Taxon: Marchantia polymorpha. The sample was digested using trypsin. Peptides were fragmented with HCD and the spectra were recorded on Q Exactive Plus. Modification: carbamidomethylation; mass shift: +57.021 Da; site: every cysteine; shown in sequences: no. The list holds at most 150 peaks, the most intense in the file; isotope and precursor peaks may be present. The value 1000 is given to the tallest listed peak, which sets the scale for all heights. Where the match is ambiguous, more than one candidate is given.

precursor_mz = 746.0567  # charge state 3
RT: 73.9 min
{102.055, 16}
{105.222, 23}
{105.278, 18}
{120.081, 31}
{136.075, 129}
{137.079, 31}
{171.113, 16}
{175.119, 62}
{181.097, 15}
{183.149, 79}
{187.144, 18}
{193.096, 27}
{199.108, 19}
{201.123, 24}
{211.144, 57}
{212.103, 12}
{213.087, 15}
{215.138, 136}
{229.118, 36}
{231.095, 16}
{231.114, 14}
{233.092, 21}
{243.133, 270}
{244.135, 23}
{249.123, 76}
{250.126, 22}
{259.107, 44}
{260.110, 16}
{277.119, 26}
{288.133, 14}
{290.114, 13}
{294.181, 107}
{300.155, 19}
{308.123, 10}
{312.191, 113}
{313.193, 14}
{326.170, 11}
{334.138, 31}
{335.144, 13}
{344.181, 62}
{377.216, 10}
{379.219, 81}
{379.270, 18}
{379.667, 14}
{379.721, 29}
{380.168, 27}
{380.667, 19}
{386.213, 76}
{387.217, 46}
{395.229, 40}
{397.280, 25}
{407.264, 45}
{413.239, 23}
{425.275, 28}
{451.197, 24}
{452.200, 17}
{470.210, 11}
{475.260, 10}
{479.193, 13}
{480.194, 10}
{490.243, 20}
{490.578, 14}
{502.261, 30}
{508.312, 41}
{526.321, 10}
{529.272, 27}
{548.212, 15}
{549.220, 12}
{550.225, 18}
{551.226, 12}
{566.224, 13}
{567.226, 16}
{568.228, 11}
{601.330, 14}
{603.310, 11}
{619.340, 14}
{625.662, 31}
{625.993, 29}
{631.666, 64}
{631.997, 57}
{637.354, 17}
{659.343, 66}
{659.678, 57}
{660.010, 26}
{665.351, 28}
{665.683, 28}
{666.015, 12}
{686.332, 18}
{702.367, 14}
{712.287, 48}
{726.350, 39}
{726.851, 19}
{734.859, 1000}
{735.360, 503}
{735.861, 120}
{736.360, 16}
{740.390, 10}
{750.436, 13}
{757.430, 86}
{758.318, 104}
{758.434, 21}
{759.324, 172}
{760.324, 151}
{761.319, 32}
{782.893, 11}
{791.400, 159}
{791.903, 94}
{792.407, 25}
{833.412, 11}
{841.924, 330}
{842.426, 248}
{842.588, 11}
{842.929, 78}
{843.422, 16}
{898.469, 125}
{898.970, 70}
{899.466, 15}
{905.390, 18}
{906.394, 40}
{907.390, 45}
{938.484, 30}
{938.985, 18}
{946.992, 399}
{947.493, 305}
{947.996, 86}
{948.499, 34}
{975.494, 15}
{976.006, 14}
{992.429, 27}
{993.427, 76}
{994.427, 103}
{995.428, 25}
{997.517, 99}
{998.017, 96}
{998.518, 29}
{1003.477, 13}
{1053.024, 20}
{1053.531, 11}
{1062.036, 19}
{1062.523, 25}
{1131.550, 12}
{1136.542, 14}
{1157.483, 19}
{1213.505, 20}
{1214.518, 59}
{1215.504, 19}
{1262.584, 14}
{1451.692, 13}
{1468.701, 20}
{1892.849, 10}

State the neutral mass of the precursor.
Neutral mass: 2235.148 Da; formula: (m/z − 1.00728) × 3.

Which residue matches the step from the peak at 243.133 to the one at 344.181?
Gap 101.048: threonine (T), residue mass 101.048.

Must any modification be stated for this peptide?
No modifications to list.

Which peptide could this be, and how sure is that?
IETPLTIPNAEANDVRPTER, probability 99%

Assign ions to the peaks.
175.119 is y1 | 502.261 is y4 | 757.430 is y6 | 379.219 is y6^2 | 529.272 is y9^2 | 686.332 is y12^2 | 1468.701 is y13 | 734.859 is y13^2 | 791.400 is y14^2 | 841.924 is y15^2 | 898.469 is y16^2 | 946.992 is y17^2 | 631.666 is y17^3 | 997.517 is y18^2 | 665.351 is y18^3 | 1062.036 is y19^2 | 243.133 is b2 | 344.181 is b3 | 1451.692 is y13-NH3 | 726.350 is y13-NH3^2 | 782.893 is y14-NH3^2 | 833.412 is y15-NH3^2 | 938.484 is y17-NH3^2 | 1053.024 is y19-H2O^2 | 326.170 is b3-H2O | 637.354 is b6-H2O | 750.436 is b7-H2O | 215.138 is a2 | 171.113 is int. TP-CO | 181.097 is int. TP-H2O | 183.149 is int. PL-CO | 199.108 is int. TP | 211.144 is int. PL | 212.103 is int. PN | 213.087 is int. ET-H2O | 231.095 is int. ET | 294.181 is int. TPL-H2O | 312.191 is int. TPL | 413.239 is int. TPLT | 425.275 is int. PLTI | 102.055 is imm E | 244.135 is b2+i | 313.193 is int. TPL+i | 379.721 is y6^2+i | 631.997 is y17^3+i | 665.683 is y18^3+i | 666.015 is y18^3+2i | 726.851 is y13-NH3^2+i | 735.360 is y13^2+i | 735.861 is y13^2+2i | 736.360 is y13^2+3i | 758.434 is y6+i | 791.903 is y14^2+i | 792.407 is y14^2+2i | 842.426 is y15^2+i | 842.929 is y15^2+2i | 898.970 is y16^2+i | 899.466 is y16^2+2i | 938.985 is y17-NH3^2+i | 947.493 is y17^2+i | 947.996 is y17^2+2i | 948.499 is y17^2+3i | 998.017 is y18^2+i | 998.518 is y18^2+2i | 1053.531 is y19-H2O^2+i
Probably mixed in: EFGYSFPCDGPGR (2+), giving 277.119 is b2 | 334.138 is b3 | 386.213 is y4 | 758.318 is y7 | 905.390 is y8 | 992.429 is y9